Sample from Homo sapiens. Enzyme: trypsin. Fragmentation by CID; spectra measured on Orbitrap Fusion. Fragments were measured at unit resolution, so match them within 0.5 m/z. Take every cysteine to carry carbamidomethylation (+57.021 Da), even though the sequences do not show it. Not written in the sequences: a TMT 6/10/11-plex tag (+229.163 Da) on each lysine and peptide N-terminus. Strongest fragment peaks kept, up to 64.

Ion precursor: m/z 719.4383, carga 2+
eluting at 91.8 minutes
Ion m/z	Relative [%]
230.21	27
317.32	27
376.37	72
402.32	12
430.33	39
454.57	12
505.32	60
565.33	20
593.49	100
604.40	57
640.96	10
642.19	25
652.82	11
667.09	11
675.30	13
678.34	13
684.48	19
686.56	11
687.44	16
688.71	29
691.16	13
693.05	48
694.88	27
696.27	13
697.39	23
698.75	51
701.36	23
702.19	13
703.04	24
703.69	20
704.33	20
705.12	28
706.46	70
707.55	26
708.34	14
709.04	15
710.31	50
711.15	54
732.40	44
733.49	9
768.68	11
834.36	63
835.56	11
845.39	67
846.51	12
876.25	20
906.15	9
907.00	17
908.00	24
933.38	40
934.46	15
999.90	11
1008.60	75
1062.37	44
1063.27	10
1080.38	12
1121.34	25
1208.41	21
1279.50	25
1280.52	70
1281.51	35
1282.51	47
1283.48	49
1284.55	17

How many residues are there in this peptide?
It has 8 residues.

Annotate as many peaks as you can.
376.37 y1 | 505.32 y2 | 604.40 y3 | 732.40 y4 | 845.39 y5 | 1008.60 y6 | 317.32 b1 | 430.33 b2 | 593.49 b3 | 706.46 b4 | 834.36 b5 | 933.38 b6 | 1062.37 b7 | 402.32 a2 | 565.33 a3 | 710.31 parent-H2O(2+) | 707.55 b4 iso1 | 733.49 y4 iso1 | 846.51 y5 iso1 | 934.46 b6 iso1 | 1063.27 b7 iso1

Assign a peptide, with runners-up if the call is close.
  SLYLQVEK, probability 99%

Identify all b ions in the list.
b1, b2, b3, b4, b5, b6 and b7.

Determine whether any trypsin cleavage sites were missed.
Zero missed sites.

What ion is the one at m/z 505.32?
Ion: y2. m/z: 505.32. Corresponds to the last 2 residues (EK), charge 1+.

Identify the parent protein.
E3 ubiquitin-protein ligase TRIM71 (TRIM71, Q2Q1W2), residues 396 to 403.